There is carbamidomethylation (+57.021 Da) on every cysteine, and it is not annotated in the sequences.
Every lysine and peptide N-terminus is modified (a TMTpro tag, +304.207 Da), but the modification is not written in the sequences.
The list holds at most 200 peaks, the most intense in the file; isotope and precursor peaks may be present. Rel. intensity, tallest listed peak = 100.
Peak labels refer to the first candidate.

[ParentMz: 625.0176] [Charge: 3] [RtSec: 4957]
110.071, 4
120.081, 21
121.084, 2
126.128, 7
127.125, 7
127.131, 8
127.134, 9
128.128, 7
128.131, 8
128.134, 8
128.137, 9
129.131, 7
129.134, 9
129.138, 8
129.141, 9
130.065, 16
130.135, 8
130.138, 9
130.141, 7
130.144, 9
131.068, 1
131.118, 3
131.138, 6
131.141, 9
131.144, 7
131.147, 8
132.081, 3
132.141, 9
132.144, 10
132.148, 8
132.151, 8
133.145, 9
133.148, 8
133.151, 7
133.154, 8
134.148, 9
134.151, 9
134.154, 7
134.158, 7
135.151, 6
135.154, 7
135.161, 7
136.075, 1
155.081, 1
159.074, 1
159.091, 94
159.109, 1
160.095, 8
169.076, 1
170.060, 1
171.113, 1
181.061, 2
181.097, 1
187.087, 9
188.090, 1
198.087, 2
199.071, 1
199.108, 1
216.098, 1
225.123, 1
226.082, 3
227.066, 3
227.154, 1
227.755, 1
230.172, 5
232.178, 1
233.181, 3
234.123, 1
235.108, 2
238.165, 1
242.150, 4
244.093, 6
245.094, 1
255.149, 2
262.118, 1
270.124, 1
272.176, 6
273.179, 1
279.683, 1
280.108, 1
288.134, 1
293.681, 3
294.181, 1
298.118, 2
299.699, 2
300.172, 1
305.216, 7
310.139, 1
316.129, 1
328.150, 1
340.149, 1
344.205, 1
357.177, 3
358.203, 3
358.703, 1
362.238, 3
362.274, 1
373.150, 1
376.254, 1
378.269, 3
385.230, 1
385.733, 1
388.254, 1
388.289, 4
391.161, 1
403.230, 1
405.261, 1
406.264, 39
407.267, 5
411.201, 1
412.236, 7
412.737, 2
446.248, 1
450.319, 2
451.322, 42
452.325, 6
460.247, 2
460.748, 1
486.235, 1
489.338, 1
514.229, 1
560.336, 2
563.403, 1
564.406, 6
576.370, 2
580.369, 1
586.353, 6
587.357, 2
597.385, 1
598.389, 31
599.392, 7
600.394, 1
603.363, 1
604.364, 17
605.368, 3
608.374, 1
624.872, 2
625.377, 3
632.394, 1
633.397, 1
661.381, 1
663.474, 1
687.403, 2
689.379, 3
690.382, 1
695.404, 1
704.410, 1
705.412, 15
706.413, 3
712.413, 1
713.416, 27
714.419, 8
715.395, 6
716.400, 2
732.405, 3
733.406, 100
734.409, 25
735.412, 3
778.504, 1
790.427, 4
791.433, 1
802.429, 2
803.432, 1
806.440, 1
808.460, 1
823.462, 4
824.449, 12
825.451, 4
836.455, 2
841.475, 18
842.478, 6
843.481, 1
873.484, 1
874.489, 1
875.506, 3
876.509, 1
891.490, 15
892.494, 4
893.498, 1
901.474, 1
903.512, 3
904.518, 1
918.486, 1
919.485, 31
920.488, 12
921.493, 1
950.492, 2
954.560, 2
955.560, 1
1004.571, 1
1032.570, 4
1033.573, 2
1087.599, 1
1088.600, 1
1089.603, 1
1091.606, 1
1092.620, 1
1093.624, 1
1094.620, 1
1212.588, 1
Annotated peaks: imm F 120.08, imm F M+1 121.08, reporter 126.13, reporter 127.13, reporter 127.13, reporter 127.13, reporter 128.13, reporter 128.13, reporter 128.13, reporter 128.14, reporter 129.13, reporter 129.13, reporter 129.14, reporter 129.14, reporter 130.14, reporter 130.14, reporter 130.14, reporter 130.14, reporter 131.14, reporter 131.14, reporter 131.14, reporter 131.15, reporter 132.14, reporter 132.14, reporter 132.15, reporter 132.15, reporter 133.15, reporter 133.15, reporter 133.15, reporter 133.15, reporter 134.15, reporter 134.15, reporter 134.15, reporter 134.16, reporter 135.15, reporter 135.15, reporter 135.16, imm W 159.09, imm W M+1 160.10, PT-CO internal 171.11, PT-H2O internal 181.10, PT internal 199.11, QD-CO internal 216.10, IQ internal 242.15, QD internal 244.09, QD internal M+1 245.09, WI-CO internal 272.18, WI-CO internal M+1 273.18, EW-CO internal 288.13, EW-H2O internal 298.12, y2²⁺ 299.70, WI internal 300.17, tag ion 305.22, PTE-H2O internal 310.14, EW internal 316.13, PTE internal 328.15, IQD internal 357.18, a1 378.27, QDF internal 391.16, b1 406.26, b1 M+1 407.27, y4-H2O²⁺ 412.24, y4-H2O²⁺ M+1 412.74, y1 451.32, y1 M+1 452.33, PTEW internal 514.23, a3 576.37, b3-H2O 586.35, b3-H2O M+1 587.36, y2 598.39, y2 M+1 599.39, y2 M+2 600.39, b3 604.36, b3 M+1 605.37, y3-H2O 695.40, a4 705.41, a4 M+1 706.41, y3 713.42, y3 M+1 714.42, b4-H2O 715.40, b4-H2O M+1 716.40, b4 733.41, b4 M+1 734.41, b4 M+2 735.41, y4-H2O 823.46, y4-NH3 824.45, y4-NH3 M+1 825.45, y4 841.48, y4 M+1 842.48, y4 M+2 843.48, a5 891.49, a5 M+1 892.49, a5 M+2 893.50, b5-H2O 901.47, b5 919.49, b5 M+1 920.49, b5 M+2 921.49, y5 954.56, y5 M+1 955.56, a6 1004.57, b6 1032.57, b6 M+1 1033.57
Match: TPTEWIQDFK
Confidence: confident, 99%
Backbone bonds with an ion: 8 of 9; Species: Homo sapiens; Neutral mass: 1872.031 Da; Stretches of unproven order: P2-T3

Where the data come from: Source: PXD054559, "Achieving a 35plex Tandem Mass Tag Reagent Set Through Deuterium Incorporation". Taxon: Homo sapiens. Experimental condition: material: cells. Protein digestion was performed with trypsin. Frag. method: HCD.